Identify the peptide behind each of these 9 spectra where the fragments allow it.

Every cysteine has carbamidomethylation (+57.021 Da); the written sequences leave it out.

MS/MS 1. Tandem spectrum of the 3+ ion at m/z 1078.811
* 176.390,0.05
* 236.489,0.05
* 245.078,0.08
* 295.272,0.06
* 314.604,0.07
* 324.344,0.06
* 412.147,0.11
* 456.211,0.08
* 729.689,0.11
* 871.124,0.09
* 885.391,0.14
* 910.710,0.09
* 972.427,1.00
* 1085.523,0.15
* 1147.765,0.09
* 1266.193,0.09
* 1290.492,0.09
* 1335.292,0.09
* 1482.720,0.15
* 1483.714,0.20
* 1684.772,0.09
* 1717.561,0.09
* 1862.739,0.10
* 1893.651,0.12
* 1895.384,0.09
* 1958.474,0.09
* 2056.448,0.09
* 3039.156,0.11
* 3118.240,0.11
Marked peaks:
- 885.39: y7
- 972.43: y8 +S
- 1085.52: y9 +L
- 1482.72: y13
- 1684.77: y15 +DS
- 412.15: b5-H2O
- 245.08: internal ED
- 1483.71: y13 iso1
Best match: EAGGDFGSETPALSSSGDSPVNSLSTTEDTYR
P(correct): 60%
Alternative assignments: anything else (40%)

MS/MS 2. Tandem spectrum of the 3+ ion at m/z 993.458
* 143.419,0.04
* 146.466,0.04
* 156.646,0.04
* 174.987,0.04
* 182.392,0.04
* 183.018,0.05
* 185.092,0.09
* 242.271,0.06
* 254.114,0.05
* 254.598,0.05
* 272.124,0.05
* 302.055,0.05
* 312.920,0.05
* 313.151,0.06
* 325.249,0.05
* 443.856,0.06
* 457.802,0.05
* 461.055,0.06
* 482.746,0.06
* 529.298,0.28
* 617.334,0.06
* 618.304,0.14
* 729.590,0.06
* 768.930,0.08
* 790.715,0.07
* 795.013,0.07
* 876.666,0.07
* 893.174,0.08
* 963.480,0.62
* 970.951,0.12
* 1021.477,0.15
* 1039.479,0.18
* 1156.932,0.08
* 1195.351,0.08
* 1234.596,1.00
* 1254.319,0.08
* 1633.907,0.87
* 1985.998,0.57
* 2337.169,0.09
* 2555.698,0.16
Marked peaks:
- 529.30: y5
- 963.48: y9
- 1234.60: y12 +PSS
- 1039.48: b9
- 1021.48: b9-H2O
- 254.11: internal PSS-H2O
- 272.12: internal PSS
- 313.15: internal PQS
Best match: YTPQSPTYTPSSPSYSPSSPSYSPTSPK
P(correct): 60%
Alternative assignments: anything else (40%)

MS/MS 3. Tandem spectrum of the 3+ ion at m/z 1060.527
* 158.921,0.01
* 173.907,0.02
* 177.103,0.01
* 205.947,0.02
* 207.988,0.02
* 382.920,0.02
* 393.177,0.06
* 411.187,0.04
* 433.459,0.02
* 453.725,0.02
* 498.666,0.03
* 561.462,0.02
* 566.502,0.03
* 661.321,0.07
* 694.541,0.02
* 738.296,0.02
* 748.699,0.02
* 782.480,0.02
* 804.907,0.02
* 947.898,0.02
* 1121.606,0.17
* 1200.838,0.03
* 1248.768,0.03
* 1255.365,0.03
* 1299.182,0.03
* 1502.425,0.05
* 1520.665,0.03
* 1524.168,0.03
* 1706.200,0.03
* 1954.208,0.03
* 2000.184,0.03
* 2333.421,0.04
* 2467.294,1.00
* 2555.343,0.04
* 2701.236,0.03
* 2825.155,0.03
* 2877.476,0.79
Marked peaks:
- 2467.29: y24
- 2877.48: y28
- 411.19: internal EPPS
Best match: [Acetyl]-MEPPSEPEPEPQPLAEASAAAPLRAPEVAR
P(correct): 60%
Alternative assignments: anything else (40%)

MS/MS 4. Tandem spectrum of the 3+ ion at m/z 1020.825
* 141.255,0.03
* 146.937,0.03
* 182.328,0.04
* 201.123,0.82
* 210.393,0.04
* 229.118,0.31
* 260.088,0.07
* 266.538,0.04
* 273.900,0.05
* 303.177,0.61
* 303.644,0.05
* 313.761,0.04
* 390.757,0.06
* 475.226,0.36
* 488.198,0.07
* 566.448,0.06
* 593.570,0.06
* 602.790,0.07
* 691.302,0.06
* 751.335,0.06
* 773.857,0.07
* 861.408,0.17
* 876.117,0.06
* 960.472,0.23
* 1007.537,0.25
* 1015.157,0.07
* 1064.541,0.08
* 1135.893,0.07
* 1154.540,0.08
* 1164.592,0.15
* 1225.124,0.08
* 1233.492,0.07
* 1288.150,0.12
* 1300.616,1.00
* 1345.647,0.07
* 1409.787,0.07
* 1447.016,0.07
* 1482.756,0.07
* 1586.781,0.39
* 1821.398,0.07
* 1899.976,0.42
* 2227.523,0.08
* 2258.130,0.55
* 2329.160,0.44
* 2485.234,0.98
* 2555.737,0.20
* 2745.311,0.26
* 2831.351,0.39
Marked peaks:
- 303.18: y2 +QR
- 475.23: y4 +GD
- 861.41: y8
- 960.47: y9 +V
- 1300.62: y12 +PQD
- 1586.78: y15 +SAK
- 1899.98: y18 +SLL
- 1064.54: y20^2 +DL
- 1164.59: y22^2 +AE
- 2745.31: y27
- 229.12: b2 +DL
- 488.20: b5 +SGD
- 201.12: a2
- 1015.16: prec-NH3^3
- 260.09: internal SGD
Best match: DLSGDSGTAEDLSLLSAKPQDVGTLDGDQR
P(correct): 90%
Alternative assignments: none in contention
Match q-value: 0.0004

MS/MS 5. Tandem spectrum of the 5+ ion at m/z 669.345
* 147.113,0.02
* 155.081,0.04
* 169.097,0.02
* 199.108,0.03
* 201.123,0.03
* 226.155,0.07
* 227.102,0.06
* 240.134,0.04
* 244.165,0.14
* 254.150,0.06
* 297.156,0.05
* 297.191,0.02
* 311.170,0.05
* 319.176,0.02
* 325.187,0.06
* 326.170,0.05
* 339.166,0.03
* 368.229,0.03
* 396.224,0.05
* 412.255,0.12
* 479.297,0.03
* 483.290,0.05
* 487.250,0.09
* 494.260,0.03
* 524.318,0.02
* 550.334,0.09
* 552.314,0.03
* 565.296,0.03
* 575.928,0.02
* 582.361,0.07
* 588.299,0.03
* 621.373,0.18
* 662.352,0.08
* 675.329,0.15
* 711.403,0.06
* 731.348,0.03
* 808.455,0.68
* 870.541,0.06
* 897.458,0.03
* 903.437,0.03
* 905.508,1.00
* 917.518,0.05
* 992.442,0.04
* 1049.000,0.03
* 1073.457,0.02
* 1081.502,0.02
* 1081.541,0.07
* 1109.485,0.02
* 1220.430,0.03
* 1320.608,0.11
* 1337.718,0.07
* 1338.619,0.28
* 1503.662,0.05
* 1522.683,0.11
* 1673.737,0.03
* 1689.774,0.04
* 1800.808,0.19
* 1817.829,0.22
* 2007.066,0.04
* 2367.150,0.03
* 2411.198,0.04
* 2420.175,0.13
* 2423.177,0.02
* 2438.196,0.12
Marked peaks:
- 147.11: y1 +K
- 244.17: y2 +P
- 412.26: y4 +PA
- 483.29: y5 +A
- 582.36: y6 +V
- 711.40: y7 +E
- 808.46: y8 +P
- 905.51: y9 +P
- 1109.49: b9
- 1689.77: b15
- 1817.83: b16 +Q
- 2367.15: b22
- 2438.20: b23 +A
- 226.16: y2-H2O
- 297.19: y3-H2O
- 1337.72: y27-NH3^2
- 1503.66: b13-H2O
- 1800.81: b16-NH3
- 2420.18: b23-H2O
- 155.08: internal PG
- 169.10: internal AP
- 199.11: internal PE-CO
- 227.10: internal PE
- 240.13: internal AAP
- 254.15: internal PGV
- 297.16: internal PAQ
- 325.19: internal PGVA
- 326.17: internal PEV
- 396.22: internal PGVAA
- 479.30: internal PKPGV
- 494.26: internal PPEVA
- 550.33: internal PKPGVA
- 565.30: internal PEVAPA
Best match: QEQHEEEKAPEVSPAQPKPGVAAPPEVAPAPK
P(correct): 90%
Alternative assignments: none in contention
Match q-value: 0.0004

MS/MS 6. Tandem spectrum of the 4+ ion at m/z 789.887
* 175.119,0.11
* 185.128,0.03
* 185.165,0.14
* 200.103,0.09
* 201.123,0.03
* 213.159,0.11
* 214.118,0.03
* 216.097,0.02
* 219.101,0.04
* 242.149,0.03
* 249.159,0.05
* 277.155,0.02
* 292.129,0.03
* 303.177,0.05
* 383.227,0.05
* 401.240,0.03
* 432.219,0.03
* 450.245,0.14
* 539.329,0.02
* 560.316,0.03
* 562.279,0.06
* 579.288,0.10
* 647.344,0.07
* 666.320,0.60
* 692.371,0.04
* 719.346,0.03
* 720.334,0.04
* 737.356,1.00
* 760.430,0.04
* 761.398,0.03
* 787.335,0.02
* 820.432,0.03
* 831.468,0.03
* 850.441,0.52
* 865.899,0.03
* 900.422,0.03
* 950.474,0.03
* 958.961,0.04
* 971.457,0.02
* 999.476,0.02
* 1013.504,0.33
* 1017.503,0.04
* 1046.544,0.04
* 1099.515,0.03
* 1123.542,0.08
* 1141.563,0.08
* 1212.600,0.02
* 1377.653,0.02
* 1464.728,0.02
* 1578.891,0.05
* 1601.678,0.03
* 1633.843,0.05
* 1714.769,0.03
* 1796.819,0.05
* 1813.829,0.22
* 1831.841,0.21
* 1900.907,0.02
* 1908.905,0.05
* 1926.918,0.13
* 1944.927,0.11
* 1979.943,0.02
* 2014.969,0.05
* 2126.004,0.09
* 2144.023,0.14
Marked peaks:
- 175.12: y1 +R
- 303.18: y2 +Q
- 450.25: y3 +F
- 579.29: y4 +E
- 666.32: y5 +S
- 737.36: y6 +A
- 850.44: y7 +L
- 1013.50: y8 +Y
- 1141.56: y9 +Q
- 1212.60: y10 +A
- 1926.92: y16
- 213.16: b2 +VL
- 401.24: b4 +ST
- 865.90: b17^2
- 1831.84: b18 +T
- 1944.93: b19 +L
- 2144.02: b21 +AQ
- 719.35: y6-H2O
- 720.33: y6-NH3
- 1123.54: y9-H2O
- 562.28: y9-H2O^2
- 1908.91: y16-H2O
- 1979.94: y17-H2O
- 383.23: b4-H2O
- 1813.83: b18-H2O
- 2126.00: b21-H2O
- 185.17: a2
- 185.13: internal LA
- 200.10: internal AQ
- 201.12: internal LS
- 216.10: internal TN
- 249.16: internal YL-CO
- 277.16: internal YL
- 292.13: internal QY
Best match: VLSTNTSDNIGGAHFTDTLAQYLASEFQR
P(correct): 99%
Alternative assignments: none in contention
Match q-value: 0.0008

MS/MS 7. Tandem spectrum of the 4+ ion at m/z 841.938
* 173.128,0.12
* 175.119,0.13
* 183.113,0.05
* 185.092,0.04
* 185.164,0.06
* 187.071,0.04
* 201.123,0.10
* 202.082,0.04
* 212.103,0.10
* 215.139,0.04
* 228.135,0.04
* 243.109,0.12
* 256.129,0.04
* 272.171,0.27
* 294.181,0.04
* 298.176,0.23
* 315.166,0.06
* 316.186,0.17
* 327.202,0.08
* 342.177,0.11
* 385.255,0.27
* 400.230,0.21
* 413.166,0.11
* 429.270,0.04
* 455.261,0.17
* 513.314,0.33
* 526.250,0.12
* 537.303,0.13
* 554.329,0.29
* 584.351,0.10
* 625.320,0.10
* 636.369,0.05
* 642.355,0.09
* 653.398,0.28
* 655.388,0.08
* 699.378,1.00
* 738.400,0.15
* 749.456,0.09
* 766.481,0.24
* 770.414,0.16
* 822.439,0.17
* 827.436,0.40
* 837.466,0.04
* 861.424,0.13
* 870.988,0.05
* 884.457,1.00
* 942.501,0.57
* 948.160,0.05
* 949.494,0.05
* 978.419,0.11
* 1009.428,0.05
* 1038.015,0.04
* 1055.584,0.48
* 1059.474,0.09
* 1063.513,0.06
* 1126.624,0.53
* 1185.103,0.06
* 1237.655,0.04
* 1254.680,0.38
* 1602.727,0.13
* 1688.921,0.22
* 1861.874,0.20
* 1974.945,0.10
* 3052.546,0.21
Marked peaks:
- 175.12: y1 +R
- 385.26: y3 +PL
- 513.31: y4 +Q
- 642.36: y5 +E
- 699.38: y6 +G
- 770.41: y7 +A
- 827.44: y8 +G
- 884.46: y9 +G
- 1861.87: y18
- 1974.95: y19 +L
- 327.20: b3 +VLN
- 455.26: b4 +Q
- 554.33: b5 +V
- 653.40: b6 +V
- 766.48: b7 +L
- 537.30: b5-NH3
- 636.37: b6-NH3
- 749.46: b7-NH3
- 185.16: a2
- 187.07: internal GE
- 228.14: internal LN
- 243.11: internal NQ
- 342.18: internal NQV
- 413.17: internal PGEE
- 526.25: internal PGEEL
- 625.32: internal PGEELV
Best match: VLNQVVLPGEELVLPDHEDVDGLGGAGEQPLR
P(correct): 90%
Alternative assignments: none in contention
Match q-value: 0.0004

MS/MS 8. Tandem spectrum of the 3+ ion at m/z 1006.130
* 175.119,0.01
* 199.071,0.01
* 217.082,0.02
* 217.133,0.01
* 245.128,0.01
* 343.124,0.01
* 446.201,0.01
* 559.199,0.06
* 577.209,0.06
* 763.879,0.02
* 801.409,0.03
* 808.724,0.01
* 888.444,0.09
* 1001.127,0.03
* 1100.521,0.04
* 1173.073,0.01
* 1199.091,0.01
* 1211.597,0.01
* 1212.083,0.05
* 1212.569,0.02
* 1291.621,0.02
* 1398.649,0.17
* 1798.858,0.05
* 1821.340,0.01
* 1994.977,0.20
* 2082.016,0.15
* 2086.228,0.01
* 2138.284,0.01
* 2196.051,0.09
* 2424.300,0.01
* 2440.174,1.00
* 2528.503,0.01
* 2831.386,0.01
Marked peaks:
- 175.12: y1 +R
- 801.41: y7
- 888.44: y8 +S
- 1100.52: y10 +PD
- 1398.65: y13 +PSN
- 763.88: y14^2 +K
- 1798.86: y17 +SAN
- 1994.98: y19 +PV
- 2082.02: y20 +S
- 2196.05: y21 +N
- 2440.17: y23 +PF
- 217.08: b2 +DT
- 577.21: b6
- 1212.08: y23-NH3^2
- 199.07: b2-H2O
- 559.20: b6-H2O
- 217.13: internal PF-CO
- 245.13: internal PF
- 446.20: internal PFNS
Best match: DTDSGTPFNSPVSANKPSNPDSPTGEIER
P(correct): 90%
Alternative assignments: none in contention
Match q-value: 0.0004

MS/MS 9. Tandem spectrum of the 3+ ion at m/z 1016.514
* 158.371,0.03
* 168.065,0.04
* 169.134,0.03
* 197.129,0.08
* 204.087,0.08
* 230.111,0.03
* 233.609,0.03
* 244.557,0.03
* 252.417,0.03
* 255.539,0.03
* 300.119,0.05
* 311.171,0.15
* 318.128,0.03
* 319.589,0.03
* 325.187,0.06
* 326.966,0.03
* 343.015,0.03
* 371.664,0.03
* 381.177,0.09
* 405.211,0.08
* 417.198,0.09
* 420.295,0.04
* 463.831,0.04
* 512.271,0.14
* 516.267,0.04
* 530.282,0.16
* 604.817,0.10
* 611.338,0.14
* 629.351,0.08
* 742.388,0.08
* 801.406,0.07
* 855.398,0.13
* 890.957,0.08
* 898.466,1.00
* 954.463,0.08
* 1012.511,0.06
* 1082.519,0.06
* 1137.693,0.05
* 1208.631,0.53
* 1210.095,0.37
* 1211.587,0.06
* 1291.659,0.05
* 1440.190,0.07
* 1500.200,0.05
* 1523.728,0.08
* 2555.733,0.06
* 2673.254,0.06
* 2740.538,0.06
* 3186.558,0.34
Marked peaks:
- 405.21: y4
- 801.41: y8
- 898.47: y9 +P
- 1012.51: y10 +N
- 1208.63: y12 +PV
- 604.82: y12^2
- 1210.10: y24^2
- 318.13: b3 +TSE
- 417.20: b4 +V
- 530.28: b5 +L
- 629.35: b6 +V
- 300.12: b3-H2O
- 512.27: b5-H2O
- 611.34: b6-H2O
- 169.13: internal VP-CO
- 197.13: internal VP
- 311.17: internal PVN
- 381.18: internal PPAD
Best match: TSEVLVPSNGTANNVVQEPVNPPADISGNK
P(correct): 90%
Alternative assignments: none in contention
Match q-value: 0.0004

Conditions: Source species: Mus musculus. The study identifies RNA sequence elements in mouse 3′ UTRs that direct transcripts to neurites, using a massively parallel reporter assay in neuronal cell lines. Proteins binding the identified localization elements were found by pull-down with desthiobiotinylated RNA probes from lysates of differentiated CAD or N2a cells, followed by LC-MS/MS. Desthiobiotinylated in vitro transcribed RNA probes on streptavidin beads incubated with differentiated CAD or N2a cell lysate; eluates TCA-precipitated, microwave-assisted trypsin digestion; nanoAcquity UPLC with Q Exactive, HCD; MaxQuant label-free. Proteins were digested with trypsin. Source instrument: Q Exactive HF. These are deconvoluted peaks, so an ion of higher charge, the precursor included, can appear at its 1+ m/z.